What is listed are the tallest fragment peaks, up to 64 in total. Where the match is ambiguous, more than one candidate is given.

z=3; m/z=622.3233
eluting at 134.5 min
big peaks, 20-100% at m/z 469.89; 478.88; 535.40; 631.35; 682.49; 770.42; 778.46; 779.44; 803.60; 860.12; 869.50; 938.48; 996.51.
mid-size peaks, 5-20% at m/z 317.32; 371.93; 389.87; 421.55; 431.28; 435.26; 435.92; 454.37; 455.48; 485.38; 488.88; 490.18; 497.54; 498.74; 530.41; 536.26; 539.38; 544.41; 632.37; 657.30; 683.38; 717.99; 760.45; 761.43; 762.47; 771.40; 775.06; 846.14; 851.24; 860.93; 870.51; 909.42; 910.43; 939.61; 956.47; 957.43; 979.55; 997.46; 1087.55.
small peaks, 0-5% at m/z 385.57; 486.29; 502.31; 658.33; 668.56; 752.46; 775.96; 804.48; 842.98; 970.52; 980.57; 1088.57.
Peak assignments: y7 at 778.46; b16²⁺ at 860.12; b7 at 770.42; b10-H2O²⁺ at 535.40; y7 13C at 779.44; y6 at 631.35; b12²⁺ at 682.49; y9 at 996.51; b8 at 869.50; b9²⁺ at 478.88; b9-H2O²⁺ at 469.89; b9-H2O at 938.48; b15²⁺ at 803.60; b14²⁺ at 775.06; b7 13C at 771.40; b13²⁺ at 717.99; y7-NH3 at 761.43; y8 at 909.42; b9 at 956.47; y9 13C at 997.46; y6 13C at 632.37; b8 13C at 870.51; y4 at 431.28; y8²⁺ at 455.48; b6 at 657.30; b4 at 485.38; y7²⁺ at 389.87; y10-H2O²⁺ at 539.38; b10 at 1087.55; b8²⁺ at 435.26; y9²⁺ at 498.74; b10²⁺ at 544.41; b9-H2O 13C at 939.61; y7-H2O at 760.45; y8 13C at 910.43; b9 13C at 957.43; y3 at 317.32; y7-NH3 13C at 762.47; y5 at 502.31; b10 13C at 1088.57; b4 13C at 486.29; b6 13C at 658.33; b7-H2O at 752.46
Putative peptide: K(cm)NAIGDIVSMFEANGLK (70%); else anything else (30%)
Neutral mass: 1863.948 Da

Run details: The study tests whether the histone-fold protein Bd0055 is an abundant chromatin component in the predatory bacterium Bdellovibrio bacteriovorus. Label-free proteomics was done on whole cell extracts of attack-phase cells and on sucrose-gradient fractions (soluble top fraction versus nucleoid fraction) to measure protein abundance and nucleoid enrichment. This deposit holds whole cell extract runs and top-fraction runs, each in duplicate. The sample: organism: Bdellovibrio bacteriovorus; material: cells; extract: sucrose gradient top fraction (soluble cytosolic proteins); method: LTQ Orbitrap Velos, CID, 120 min stepped gradient. Enzymatic digestion was performed using trypsin. Fragmentation was carried out by CID. The fragment scans are low resolution (about ±0.5 m/z).